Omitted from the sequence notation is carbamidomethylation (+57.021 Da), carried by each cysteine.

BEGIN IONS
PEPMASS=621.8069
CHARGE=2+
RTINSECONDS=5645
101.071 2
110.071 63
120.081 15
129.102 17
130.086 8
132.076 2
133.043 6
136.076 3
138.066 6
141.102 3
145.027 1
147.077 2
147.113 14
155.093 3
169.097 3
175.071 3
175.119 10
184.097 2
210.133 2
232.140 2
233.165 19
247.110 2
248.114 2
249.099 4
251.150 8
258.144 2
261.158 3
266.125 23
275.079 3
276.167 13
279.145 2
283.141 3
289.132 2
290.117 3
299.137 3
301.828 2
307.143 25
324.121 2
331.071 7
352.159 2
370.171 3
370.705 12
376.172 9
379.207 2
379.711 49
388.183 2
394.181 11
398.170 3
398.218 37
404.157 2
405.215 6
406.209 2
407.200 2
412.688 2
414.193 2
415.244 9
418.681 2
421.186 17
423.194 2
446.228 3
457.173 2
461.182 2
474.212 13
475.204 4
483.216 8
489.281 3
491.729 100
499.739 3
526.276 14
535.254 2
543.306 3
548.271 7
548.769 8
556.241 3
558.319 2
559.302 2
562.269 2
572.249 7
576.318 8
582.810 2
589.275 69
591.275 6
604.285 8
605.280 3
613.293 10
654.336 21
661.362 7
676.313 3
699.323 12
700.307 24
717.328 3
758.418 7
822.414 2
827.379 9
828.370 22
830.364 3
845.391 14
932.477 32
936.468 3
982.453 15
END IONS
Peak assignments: 147.113 [y1 +K] | 307.143 [y2 +C] | 421.186 [y3 +N] | 589.275 [y5 +PA] | 717.328 [y6 +Q] | 845.391 [y7 +Q] | 982.453 [y8 +H] | 491.729 [y8^2] | 548.271 [y9^2 +L] | 261.158 [b2 +FL] | 398.218 [b3 +H] | 526.276 [b4 +Q] | 654.336 [b5 +Q] | 936.468 [b8 +PAN] | 129.102 [y1-18] | 130.086 [y1-17] | 289.132 [y2-18] | 290.117 [y2-17] | 404.157 [y3-17] | 474.212 [y4-18] | 572.249 [y5-17] | 700.307 [y6-17] | 828.370 [y7-17] | 483.216 [y8-17^2] | 233.165 [a2] | 613.293 [parent-17^2] | 141.102 [internal-PA-28] | 169.097 [internal-PA] | 251.150 [internal-LH] | 266.125 [internal-HQ] | 275.079 [internal-NC] | 283.141 [internal-PAN] | 379.207 [internal-LHQ] | 394.181 [internal-HQQ] | 101.071 [Q immonium] | 110.071 [H immonium] | 120.081 [F immonium] | 133.043 [C(cam) immonium] | 548.769 [y9^2 13C]
Call: FLHQQPANCK (confident, 99%)
Chemical formula: C54H83N17O15S
Calculated monoisotopic mass: 1241.5975 Da
Explained intensity: 67%
From protein: Cyclin-A2 (CCNA2, P20248)
Protein positions: 319-328
Organism: Homo sapiens

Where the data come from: Material from Homo sapiens was analysed. Sample details: extract: multidrug inhibitor bead kinase enrichment; method: 2 m monolithic silica-C18 column, Q Exactive. Acquired with HCD fragmentation.